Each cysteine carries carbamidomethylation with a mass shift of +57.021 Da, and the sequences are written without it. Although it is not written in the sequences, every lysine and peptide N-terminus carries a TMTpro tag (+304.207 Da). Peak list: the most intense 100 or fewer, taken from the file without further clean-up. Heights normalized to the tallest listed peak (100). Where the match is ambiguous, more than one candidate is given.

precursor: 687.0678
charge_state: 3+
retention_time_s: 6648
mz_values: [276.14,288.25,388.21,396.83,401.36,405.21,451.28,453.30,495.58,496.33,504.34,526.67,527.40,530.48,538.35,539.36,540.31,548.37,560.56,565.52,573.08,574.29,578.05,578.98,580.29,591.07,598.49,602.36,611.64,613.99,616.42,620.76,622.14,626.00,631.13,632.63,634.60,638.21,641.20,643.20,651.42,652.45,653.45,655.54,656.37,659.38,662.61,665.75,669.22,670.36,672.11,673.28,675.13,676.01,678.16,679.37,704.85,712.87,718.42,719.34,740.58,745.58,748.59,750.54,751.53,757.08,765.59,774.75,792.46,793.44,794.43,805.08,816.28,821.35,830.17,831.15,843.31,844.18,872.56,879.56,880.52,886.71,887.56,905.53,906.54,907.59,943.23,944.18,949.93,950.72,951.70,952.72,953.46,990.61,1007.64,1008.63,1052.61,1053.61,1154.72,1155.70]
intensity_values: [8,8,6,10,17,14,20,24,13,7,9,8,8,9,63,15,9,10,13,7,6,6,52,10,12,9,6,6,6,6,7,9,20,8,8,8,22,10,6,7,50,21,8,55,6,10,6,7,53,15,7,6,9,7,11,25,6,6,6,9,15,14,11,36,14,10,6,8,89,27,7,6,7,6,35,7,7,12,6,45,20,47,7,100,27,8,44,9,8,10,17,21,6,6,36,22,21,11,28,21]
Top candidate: STEGLIFQEVLHLLR (99%)
Modifications: only the fixed ones
Calculated monoisotopic mass: 2058.1798 Da
Explained intensity: 59%
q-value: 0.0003
Observed mass: 2058.182 Da
Order not shown by the fragments: S1-G4
Ion assignments:
288.25	y2
401.36	y3
504.34	y8++
538.35	y4
539.36	y4 isotope
578.05	y9++
591.07	b8++
634.60	y10++
651.42	y5
652.45	y5 isotope
655.54	b9++
679.37	b4
704.85	b10++
750.54	y6
751.53	y6 isotope
792.46	b5
793.44	b5 isotope
830.17	b12++
879.56	y7
880.52	y7 isotope
886.71	b13++
905.53	b6
906.54	b6 isotope
943.23	b14++
990.61	y8-NH3
1007.64	y8
1008.63	y8 isotope
1052.61	b7
1053.61	b7 isotope
1154.72	y9
1155.70	y9 isotope

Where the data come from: The sample originates from Homo sapiens. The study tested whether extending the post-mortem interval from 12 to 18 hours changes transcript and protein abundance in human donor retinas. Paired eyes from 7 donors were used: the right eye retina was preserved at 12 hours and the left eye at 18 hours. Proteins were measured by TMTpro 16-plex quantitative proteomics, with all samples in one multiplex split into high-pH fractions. Experimental condition: material: retina (macular punch inferior to fovea); mixed in multiplex: post-mortem interval 12 h and 18 h, 7 donors; fraction: high pH fraction 32% acetonitrile. The proteins underwent trypsin digestion. Fragmentation: CID; instrument: Orbitrap Eclipse. Fragments were measured at unit resolution, so match them within 0.5 m/z.